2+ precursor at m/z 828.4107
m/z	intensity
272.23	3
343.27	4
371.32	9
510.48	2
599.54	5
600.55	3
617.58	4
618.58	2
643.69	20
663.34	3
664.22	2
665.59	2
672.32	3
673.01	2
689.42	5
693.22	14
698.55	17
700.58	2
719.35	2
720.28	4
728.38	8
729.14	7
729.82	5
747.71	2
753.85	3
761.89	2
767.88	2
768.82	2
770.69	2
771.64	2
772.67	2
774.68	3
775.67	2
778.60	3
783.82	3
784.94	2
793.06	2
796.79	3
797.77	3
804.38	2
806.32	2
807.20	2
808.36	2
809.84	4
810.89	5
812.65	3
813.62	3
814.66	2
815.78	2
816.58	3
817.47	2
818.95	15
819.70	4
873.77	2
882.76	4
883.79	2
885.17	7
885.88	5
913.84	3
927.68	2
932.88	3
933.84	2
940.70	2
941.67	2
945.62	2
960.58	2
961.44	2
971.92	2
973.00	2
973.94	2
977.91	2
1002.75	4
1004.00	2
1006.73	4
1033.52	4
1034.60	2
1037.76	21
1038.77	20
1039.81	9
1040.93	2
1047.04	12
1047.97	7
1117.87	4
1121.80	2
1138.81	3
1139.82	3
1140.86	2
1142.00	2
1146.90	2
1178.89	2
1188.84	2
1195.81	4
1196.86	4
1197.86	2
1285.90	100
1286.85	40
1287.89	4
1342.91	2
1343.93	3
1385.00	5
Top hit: N[+0.9840]GVVPADEVTYSYLK
Reliability: strong
Calculated mass: 1654.8090 Da
Intensity explained: 40%
Bond coverage: 7 of 14
Identified fragments: b3 at 272.23, b4 at 371.32, y11++ at 643.69, y12++ at 693.22, y6 at 774.68, y7 at 873.77, b9 at 882.76, b9 iso1 at 883.79, y8 at 1002.75, y9 at 1117.87, y10 at 1188.84, y11 at 1285.90, y11 iso1 at 1286.85, y12 at 1385.00

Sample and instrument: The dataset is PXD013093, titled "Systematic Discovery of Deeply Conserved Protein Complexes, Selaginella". Sample source (organism): Selaginella moellendorffii. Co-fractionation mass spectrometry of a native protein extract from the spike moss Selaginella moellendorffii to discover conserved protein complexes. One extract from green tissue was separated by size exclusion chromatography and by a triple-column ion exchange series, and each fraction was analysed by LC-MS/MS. The sample: run type: fraction series; material: green tissue; extract: native protein extract, size exclusion chromatography; fraction: SEC fraction 26. Digestion of the proteins employed trypsin. The instrument used was Orbitrap Fusion Lumos. MS2 resolution: low (0.5 m/z tolerance).